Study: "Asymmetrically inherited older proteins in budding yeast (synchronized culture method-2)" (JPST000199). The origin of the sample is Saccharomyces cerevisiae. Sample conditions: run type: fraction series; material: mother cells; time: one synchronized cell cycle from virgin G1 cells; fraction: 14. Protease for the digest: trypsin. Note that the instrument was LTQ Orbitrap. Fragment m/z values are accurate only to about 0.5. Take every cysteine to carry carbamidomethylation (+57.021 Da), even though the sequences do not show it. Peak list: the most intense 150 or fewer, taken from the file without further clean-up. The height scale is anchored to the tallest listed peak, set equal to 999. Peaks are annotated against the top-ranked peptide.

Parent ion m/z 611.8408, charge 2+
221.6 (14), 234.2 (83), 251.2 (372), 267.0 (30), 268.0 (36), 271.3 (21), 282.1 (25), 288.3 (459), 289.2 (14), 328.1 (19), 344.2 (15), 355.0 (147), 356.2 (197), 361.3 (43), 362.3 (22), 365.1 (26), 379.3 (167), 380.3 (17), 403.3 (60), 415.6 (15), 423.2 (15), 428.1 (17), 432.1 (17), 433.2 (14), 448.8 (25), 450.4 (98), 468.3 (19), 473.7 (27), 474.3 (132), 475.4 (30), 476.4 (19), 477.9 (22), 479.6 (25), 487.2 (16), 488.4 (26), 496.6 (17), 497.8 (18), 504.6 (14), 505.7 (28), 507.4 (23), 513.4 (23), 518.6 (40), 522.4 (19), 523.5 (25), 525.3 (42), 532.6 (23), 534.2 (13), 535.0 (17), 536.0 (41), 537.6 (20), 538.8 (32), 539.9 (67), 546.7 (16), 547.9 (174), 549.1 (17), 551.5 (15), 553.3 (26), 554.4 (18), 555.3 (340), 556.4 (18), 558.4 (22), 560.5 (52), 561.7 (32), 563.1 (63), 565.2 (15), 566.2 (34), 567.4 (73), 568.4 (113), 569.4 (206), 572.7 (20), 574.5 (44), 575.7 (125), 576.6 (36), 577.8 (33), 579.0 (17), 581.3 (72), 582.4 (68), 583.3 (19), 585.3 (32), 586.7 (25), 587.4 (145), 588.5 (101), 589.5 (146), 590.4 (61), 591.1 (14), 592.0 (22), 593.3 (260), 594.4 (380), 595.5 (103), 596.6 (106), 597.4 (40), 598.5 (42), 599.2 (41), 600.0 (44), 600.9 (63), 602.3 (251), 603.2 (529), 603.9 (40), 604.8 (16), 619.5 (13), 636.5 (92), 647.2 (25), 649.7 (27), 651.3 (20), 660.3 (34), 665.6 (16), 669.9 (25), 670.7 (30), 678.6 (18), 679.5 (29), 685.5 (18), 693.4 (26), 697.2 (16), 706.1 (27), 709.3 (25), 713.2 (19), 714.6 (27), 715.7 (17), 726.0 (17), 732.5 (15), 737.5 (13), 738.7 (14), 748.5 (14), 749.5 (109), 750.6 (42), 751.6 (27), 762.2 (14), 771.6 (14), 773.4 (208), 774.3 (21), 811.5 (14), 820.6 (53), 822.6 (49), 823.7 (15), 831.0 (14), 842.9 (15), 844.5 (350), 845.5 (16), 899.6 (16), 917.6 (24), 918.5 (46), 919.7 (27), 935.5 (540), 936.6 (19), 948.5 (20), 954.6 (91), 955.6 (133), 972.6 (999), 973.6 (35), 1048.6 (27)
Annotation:
288.3  y2
403.3  y3
474.3  y4
587.4  y5
773.4  y6
844.5  y7
972.6  y8
555.3  y9 2+
251.2  b2
379.3  b3
450.4  b4
636.5  b5
749.5  b6
820.6  b7
935.5  b8
1048.6  b9
569.4  y5-H2O
954.6  y8-H2O
955.6  y8-NH3
361.3  b3-H2O
917.6  b8-H2O
918.5  b8-NH3
603.2  precursor-H2O 2+
380.3  b3 iso1
475.4  y4 iso1
750.6  b6 iso1
774.3  y6 iso1
845.5  y7 iso1
919.7  b8-NH3 iso1
936.6  b8 iso1
973.6  y8 iso1
Top candidate: IHQAWLADLR - 99%
Elemental formula: C56H87N17O14
Theoretical neutral mass: 1221.6618 Da
Share of listed intensity explained: 52%
Cleavages seen: 9 of 9
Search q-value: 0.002
From protein: Uncharacterized protein YGR130C (YGR130C, P53278)
Species: Saccharomyces cerevisiae
Observed mass: 1221.667 Da
Order not shown by the fragments: none